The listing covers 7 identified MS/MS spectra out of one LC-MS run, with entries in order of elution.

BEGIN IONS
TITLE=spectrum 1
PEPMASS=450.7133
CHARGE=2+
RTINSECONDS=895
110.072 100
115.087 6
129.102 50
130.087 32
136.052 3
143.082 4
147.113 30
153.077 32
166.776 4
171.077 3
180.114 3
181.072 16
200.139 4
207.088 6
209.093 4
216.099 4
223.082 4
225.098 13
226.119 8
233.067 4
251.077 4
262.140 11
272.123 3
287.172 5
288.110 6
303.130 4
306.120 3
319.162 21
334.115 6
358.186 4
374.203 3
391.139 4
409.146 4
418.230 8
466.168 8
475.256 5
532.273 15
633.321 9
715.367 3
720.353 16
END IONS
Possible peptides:
1. [+43.0058]-HSTGGVGDK | 99%
PTMs: carbamylation on the N-terminus
Peak annotations:
110.072: Imm-H
129.102: y1-H2O
130.087: y1-NH3
147.113: y1
153.077: a1
181.072: b1
216.099: int. TGG
262.140: y2
272.123: int. VGD
303.130: int. STGG
319.162: y3
418.230: y4
475.256: y5
532.273: y6
633.321: y7
720.353: y8

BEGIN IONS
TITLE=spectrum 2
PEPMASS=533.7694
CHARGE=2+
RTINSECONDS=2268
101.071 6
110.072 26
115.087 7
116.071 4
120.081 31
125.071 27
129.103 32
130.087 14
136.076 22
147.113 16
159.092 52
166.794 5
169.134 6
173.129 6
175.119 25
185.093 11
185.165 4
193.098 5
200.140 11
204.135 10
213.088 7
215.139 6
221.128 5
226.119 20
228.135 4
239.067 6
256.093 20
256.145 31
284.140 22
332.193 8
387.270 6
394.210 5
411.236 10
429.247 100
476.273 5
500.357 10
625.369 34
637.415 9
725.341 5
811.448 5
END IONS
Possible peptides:
1. [+43.0058]-DPWPVPQGK | 99%
PTMs: carbamylation on the N-terminus
Peak annotations:
101.071: Imm-Q
129.103: y1-H2O
130.087: y1-NH3
147.113: y1
159.092: Imm-W
204.135: y2
226.119: int. PQ
256.093: b2
256.145: y5-NH3^2+
284.140: int. PW
332.193: y3
411.236: y4-H2O
429.247: y4
625.369: y6
811.448: y7

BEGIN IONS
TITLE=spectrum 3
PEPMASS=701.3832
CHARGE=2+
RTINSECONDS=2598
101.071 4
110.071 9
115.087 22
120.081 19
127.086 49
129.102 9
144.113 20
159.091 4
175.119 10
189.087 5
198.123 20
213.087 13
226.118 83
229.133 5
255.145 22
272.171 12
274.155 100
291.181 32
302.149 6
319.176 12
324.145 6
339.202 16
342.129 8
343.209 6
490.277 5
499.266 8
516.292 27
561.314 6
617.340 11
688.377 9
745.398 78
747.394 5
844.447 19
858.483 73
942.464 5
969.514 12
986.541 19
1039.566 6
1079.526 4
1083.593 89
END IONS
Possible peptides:
1. [+43.0058]-KFPQLGATPFPR | 99%
PTMs: carbamylation on the N-terminus
Peak annotations:
101.071: Imm-Q
120.081: Imm-F
144.113: a1
175.119: y1
198.123: int. PQ-CO
226.118: int. PQ
255.145: y2-NH3
272.171: y2
291.181: a2
302.149: b2-NH3
319.176: b2
339.202: int. PQL
499.266: y4-NH3
516.292: y4
617.340: y5
688.377: y6
745.398: y7
858.483: y8
969.514: y9-NH3
986.541: y9
1083.593: y10

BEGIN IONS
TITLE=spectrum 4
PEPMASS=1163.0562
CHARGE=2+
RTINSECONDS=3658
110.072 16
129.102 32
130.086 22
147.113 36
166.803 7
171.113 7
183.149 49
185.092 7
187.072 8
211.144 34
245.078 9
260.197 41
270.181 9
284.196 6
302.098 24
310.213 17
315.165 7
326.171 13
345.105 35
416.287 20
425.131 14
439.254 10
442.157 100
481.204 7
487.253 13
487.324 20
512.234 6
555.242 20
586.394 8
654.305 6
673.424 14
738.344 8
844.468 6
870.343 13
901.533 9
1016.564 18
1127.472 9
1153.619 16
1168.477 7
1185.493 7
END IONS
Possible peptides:
1. [+43.0058]-GEDPLVEGC[+57.0215]TAHDLDSVAGVLK | 99%
PTMs: carbamylation on the N-terminus and carbamidomethylation on C9
Peak annotations:
110.072: Imm-H
129.102: y1-H2O
130.086: y1-NH3
147.113: y1
171.113: int. VA
183.149: int. PL-CO
187.072: int. EG
211.144: int. PL
245.078: int. ED
260.197: y2
270.181: int. GVL
310.213: int. PLV
315.165: int. SVAG
326.171: int. DPL
345.105: b3
416.287: y4
439.254: int. PLVE
442.157: b4
481.204: int. HDLD
487.324: y5
555.242: b5
586.394: y6
654.305: b6
673.424: y7
901.533: y9
1016.564: y10
1153.619: y11

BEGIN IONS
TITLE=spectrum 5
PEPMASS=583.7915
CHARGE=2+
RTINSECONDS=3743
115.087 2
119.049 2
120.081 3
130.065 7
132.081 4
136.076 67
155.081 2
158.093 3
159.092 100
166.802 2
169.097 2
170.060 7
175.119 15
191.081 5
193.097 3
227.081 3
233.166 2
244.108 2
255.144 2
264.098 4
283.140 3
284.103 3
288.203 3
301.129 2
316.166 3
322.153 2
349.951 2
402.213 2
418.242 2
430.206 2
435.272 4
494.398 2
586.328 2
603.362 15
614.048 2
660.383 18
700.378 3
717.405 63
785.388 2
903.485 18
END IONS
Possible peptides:
1. [+43.0058]-GYWGGPAFLR | 99%
PTMs: carbamylation on the N-terminus
Peak annotations:
120.081: Imm-F
136.076: Imm-Y
155.081: int. GP
158.093: y1-NH3
159.092: Imm-W
169.097: int. PA
175.119: y1
244.108: int. WG
264.098: b2
283.140: int. GGPA
288.203: y2
301.129: int. WGG
316.166: int. PAF
418.242: y3-NH3
435.272: y3
603.362: y5
660.383: y6
700.378: y7-NH3
717.405: y7
903.485: y8

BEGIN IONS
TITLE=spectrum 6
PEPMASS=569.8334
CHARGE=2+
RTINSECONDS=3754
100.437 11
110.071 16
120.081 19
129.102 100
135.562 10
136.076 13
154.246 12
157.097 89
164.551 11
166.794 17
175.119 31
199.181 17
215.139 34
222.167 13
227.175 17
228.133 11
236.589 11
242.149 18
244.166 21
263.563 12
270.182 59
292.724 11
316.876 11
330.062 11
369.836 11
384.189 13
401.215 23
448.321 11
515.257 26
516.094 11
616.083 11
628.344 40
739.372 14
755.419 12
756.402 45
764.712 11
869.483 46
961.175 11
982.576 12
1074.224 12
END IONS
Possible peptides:
1. [+43.0058]-LLLQINPER | 99%
PTMs: carbamylation on the N-terminus
Peak annotations:
129.102: a1
157.097: b1
175.119: y1
199.181: int. LL-CO
227.175: int. LL
228.133: int. IN
242.149: int. LQ
270.182: b2
384.189: y3-NH3
401.215: y3
515.257: y4
628.344: y5
739.372: y6-NH3
756.402: y6
869.483: y7
982.576: y8

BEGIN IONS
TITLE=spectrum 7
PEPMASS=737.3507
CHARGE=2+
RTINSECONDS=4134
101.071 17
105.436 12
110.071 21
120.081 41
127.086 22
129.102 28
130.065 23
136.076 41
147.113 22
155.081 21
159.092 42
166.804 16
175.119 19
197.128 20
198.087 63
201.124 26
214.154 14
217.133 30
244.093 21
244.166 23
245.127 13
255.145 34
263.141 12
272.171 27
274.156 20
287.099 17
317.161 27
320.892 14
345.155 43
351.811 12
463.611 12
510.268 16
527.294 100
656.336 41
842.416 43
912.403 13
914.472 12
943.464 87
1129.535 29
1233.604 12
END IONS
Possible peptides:
1. [+43.0058]-GPFWTWEPSAPR | 99%
PTMs: carbamylation on the N-terminus
Peak annotations:
120.081: Imm-F
159.092: Imm-W
175.119: y1
198.087: b2
217.133: int. PF-CO
245.127: int. PF
255.145: y2-NH3
272.171: y2
317.161: a3
345.155: b3
510.268: y5-NH3
527.294: y5
656.336: y6
842.416: y7
943.464: y8
1129.535: y9

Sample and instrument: Species sampled: Homo sapiens. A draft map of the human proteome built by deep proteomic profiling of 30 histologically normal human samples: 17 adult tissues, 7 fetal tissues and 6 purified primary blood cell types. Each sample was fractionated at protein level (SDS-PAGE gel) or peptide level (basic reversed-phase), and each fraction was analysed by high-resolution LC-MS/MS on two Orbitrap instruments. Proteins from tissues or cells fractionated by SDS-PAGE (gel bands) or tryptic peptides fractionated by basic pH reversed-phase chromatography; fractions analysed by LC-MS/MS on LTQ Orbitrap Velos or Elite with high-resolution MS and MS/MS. Recorded for this sample: clinical group: histologically normal; time: adult; material: monocytes; extract: basic reversed-phase peptide fractionation; method: basic reversed-phase fractionation, LTQ Orbitrap Velos; fraction: 14. Proteins were proteolysed with trypsin. Note that fragmentation was by HCD.